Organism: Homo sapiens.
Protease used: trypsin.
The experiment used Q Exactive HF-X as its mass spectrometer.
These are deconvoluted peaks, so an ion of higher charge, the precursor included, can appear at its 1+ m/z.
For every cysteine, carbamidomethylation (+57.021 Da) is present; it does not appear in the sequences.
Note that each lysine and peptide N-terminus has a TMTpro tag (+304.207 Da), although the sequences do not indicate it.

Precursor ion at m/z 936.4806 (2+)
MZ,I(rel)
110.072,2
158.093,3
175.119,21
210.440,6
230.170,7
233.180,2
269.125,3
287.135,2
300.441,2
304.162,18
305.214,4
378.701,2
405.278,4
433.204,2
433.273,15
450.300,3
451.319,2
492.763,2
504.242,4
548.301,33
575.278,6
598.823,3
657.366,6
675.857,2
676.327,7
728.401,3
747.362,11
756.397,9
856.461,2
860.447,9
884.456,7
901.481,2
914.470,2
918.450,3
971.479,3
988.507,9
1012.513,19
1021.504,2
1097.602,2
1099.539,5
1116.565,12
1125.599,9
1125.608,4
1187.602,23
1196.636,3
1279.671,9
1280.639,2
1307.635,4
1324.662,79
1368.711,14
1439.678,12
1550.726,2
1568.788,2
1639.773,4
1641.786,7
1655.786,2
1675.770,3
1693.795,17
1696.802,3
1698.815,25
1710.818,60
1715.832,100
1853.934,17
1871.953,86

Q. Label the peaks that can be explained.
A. 175.119 (y1) | 304.162 (y2) | 433.204 (y3) | 504.242 (y4) | 575.278 (y5) | 676.327 (y6) | 747.362 (y7) | 860.447 (y8) | 988.507 (y9) | 1116.565 (y10) | 1187.602 (y11) | 1324.662 (y12) | 1439.678 (y13) | 433.273 (b1) | 548.301 (b2) | 756.397 (b4) | 884.456 (b5) | 1012.513 (b6) | 1125.599 (b7) | 1196.636 (b8) | 598.823 (b8 2+) | 1368.711 (b10) | 1568.788 (b12) | 158.093 (y1-NH3) | 287.135 (y2-NH3) | 971.479 (y9-NH3) | 1099.539 (y10-NH3) | 1307.635 (y12-NH3) | 1279.671 (b9-H2O) | 675.857 (b10-H2O 2+) | 405.278 (a1) | 657.366 (a3) | 728.401 (a4) | 856.461 (a5) | 1097.602 (a7) | 1871.953 (p) | 110.072 (imm H) | 305.214 (cleaved tag)

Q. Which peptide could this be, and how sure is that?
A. QDHAQQLATAAEER
How sure: near certain
Runners-up: none found

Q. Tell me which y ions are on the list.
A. y1, y2, y3, y4, y5, y6, y7, y8, y9, y10, y11, y12 and y13.

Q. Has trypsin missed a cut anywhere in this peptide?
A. The peptide contains none.

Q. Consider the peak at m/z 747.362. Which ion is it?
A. The ion y7 gives the peak at m/z 747.362; it corresponds to the last 7 residues (ATAAEER), charge 1+.

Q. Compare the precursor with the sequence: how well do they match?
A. The calculated m/z is 936.4802, so the error is +0.5 ppm.